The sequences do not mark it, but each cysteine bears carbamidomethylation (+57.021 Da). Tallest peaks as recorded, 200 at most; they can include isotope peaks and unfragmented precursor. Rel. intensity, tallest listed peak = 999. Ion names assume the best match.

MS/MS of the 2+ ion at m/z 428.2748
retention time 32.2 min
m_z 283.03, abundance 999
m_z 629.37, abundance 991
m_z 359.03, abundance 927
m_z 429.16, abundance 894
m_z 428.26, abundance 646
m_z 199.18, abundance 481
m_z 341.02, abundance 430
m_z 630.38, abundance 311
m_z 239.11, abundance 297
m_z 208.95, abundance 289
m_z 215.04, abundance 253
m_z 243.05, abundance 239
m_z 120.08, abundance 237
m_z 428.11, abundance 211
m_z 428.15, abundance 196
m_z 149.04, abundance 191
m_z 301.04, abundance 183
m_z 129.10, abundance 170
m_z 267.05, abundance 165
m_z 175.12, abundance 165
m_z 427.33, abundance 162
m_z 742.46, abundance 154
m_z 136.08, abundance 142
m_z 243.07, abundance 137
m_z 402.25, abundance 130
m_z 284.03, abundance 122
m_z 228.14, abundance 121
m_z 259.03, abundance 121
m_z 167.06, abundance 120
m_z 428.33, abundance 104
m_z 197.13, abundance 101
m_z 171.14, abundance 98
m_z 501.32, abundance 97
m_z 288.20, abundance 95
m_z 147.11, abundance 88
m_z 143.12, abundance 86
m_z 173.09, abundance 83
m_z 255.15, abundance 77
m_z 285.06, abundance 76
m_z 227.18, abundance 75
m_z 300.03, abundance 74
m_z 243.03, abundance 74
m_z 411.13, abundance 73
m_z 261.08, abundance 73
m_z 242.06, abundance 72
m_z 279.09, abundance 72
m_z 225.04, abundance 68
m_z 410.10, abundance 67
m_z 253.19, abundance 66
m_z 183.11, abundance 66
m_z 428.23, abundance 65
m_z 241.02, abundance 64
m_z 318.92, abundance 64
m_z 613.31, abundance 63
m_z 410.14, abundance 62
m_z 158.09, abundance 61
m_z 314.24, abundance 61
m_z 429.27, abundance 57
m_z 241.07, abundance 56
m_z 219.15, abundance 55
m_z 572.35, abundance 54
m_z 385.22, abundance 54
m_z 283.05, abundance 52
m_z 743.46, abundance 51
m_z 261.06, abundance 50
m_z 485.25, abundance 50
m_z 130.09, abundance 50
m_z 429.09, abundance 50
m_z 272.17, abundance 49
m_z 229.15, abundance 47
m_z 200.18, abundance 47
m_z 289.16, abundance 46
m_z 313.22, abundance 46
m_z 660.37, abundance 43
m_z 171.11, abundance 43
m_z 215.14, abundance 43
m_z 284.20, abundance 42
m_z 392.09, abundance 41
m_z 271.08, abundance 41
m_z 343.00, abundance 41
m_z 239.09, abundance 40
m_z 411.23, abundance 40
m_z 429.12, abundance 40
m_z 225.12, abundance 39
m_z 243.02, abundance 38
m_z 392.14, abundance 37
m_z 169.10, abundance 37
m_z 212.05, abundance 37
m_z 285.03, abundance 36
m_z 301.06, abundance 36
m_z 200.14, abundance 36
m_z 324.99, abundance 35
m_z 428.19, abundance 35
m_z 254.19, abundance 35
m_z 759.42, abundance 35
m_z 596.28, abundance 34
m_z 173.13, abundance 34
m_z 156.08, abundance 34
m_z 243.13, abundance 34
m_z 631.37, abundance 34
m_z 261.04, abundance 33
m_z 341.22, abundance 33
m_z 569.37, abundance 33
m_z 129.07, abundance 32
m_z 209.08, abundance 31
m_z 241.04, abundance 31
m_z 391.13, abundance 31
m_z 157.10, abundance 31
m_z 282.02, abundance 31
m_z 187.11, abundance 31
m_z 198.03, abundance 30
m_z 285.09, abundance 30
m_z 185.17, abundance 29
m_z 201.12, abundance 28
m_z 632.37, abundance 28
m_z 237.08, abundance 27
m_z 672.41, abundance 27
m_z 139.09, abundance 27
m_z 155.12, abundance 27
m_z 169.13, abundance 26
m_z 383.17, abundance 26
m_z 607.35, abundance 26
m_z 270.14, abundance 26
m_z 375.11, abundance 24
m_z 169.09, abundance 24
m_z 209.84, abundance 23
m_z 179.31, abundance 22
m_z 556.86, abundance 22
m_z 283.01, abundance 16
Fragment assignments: y1-NH3 158.09, y1 175.12, a2 199.18, a2 isotope 200.18, b2 227.18, internal GAV 228.14, b3 284.20, y3 289.16, internal IGAV 341.22, y4-NH3 385.22, y4 402.25, y5 501.32, y6 572.35, y7 629.37, y7 isotope 630.38, y7 2nd isotope 631.37, y7 3rd isotope 632.37, y8 742.46, y8 isotope 743.46
Top hit: IIGAVIGGR
Match confidence: 99%
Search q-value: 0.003
Protein: Exportin-7 (XPO7, Q9UIA9)
Location: 499-507
Taxon: Homo sapiens
Termini: one end was not made by the enzyme

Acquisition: The origin of the sample is Homo sapiens. Conditions of this sample: strain: SMS-CTR; material: rhabdomyosarcoma cell line; genotype: HRAS Q61K mutant; extract: multiplexed kinase inhibitor bead enrichment. Protease used: trypsin. MS instrument: Q Exactive HF | fragmentation: HCD.